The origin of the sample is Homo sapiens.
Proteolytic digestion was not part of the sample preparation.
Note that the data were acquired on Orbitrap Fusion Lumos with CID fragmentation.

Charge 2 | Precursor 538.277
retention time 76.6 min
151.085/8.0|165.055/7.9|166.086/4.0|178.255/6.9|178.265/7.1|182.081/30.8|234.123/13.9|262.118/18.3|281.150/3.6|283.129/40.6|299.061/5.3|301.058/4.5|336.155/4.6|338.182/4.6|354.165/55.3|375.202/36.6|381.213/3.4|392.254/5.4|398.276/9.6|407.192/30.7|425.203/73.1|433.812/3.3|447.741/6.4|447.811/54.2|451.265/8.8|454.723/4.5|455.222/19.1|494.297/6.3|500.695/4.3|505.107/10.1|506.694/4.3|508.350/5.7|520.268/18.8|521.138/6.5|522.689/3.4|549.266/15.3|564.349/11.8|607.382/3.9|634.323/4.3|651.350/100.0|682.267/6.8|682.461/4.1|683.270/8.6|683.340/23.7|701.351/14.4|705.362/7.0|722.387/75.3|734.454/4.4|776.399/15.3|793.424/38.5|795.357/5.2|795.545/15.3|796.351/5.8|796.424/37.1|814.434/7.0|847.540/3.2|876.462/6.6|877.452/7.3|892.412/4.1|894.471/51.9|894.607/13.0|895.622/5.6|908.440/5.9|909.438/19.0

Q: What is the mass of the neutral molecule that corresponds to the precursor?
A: The expression (m/z − 1.00728) × 2 evaluates to 1074.539 Da.

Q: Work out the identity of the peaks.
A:
  182.081 y1
  234.123 a2
  262.118 b2
  283.129 y2
  336.155 y3-H2O
  354.165 y3
  375.202 b3
  407.192 y4-H2O
  425.203 y4
  634.323 b5-NH3
  651.350 b5
  683.340 y6-H2O
  701.351 y6
  705.362 b6-NH3
  722.387 b6
  776.399 b7-NH3
  793.424 b7
  796.424 y7-H2O
  814.434 y7
  876.462 b8-H2O
  877.452 b8-NH3
  894.471 b8

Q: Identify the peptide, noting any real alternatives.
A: NFIYIAATY
Confidence in the match: almost certain
Lower-ranked matches: none
Further peaks fit a co-eluting peptide: EVLGLILRY, 2+, precursor 538.33. Ions: y2 338.182, y3 451.265, y4 564.349, y6 734.454, y7 847.540